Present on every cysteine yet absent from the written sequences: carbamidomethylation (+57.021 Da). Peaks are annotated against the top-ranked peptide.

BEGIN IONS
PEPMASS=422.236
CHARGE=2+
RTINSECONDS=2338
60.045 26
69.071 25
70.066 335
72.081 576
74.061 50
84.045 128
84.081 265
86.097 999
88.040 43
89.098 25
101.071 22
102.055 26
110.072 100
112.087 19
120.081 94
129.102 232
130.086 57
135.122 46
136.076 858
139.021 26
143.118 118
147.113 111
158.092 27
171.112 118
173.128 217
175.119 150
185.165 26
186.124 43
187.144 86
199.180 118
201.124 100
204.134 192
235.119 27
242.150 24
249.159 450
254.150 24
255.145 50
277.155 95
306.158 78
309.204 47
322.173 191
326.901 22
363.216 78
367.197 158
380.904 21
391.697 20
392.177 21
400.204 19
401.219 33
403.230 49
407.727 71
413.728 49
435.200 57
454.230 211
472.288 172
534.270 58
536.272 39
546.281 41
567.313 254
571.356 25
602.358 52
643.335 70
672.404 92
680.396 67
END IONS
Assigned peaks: 147.113 = y1+, 204.134 = y2+, 367.197 = y3+, 454.230 = y4+, 567.313 = y5+, 680.396 = y6+, 277.155 = b2+, 129.102 = y1-H2O+, 130.086 = y1-NH3+, 186.124 = y2-H2O+, 249.159 = a2+, 173.128 = internal-IS-CO, 201.124 = internal-IS, 60.045 = imm(S), 84.081 = imm(K-NH3), 86.097 = imm(L/I), 136.076 = imm(Y)
Proposed peptides:
* YLISYGK (0.99)
Mods: none | Matched intensity: 55% | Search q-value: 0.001 | Protein's organism: Mus musculus | Precursor neutral mass: 842.457 Da

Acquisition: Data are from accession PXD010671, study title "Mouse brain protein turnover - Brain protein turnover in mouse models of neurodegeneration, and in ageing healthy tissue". This sample is of Mus musculus origin. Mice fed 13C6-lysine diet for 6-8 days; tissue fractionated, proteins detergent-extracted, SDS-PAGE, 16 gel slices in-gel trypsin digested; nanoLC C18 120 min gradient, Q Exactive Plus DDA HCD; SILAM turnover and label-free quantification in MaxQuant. Conditions of this sample: medium: heavy lysine (13C6-lysine) diet. The protease used was trypsin. MS/MS fragmentation: HCD.